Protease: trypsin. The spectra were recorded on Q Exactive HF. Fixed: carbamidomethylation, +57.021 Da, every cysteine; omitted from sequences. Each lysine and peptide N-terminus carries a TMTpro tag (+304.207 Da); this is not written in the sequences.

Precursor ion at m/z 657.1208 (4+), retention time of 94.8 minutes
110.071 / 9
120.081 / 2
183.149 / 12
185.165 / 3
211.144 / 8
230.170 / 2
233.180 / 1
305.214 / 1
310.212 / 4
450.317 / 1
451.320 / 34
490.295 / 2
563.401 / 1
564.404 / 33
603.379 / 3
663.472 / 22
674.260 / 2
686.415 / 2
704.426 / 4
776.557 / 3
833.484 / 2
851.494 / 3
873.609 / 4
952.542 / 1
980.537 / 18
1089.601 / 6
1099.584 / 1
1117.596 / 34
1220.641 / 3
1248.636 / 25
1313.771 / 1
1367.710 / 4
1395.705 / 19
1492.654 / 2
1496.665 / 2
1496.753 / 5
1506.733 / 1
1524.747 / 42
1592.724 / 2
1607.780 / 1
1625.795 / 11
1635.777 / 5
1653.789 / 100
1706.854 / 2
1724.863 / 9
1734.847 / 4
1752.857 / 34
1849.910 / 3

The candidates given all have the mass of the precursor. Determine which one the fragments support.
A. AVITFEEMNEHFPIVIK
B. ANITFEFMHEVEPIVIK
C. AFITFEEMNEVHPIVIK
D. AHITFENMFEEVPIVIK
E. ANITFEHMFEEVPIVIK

E, peptide ANITFEHMFEEVPIVIK. In terms of matched b and y ions, the counts are 7 for A, 14 for B, 7 for C, 12 for D and 17 for E.

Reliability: confident, 99%
Assigned peaks:
mz,ion
110.07,imm(H)
120.08,imm(F)
183.15,internal-PI-CO
211.14,internal-PI
305.21,tag ion
310.21,internal-VPI
451.32,y1
490.30,b2
564.40,y2
603.38,b3
663.47,y3
686.42,b4-H2O
704.43,b4
776.56,y4
833.48,b5-H2O
851.49,b5
873.61,y5
952.54,a6
980.54,b6
1089.60,a7
1099.58,b7-H2O
1117.60,b7
1220.64,a8
1248.64,b8
1367.71,a9
1395.71,b9
1496.75,a10
1506.73,b10-H2O
1524.75,b10
1625.80,a11
1635.78,b11-H2O
1653.79,b11
1724.86,a12
1734.85,b12-H2O
1752.86,b12
1849.91,b13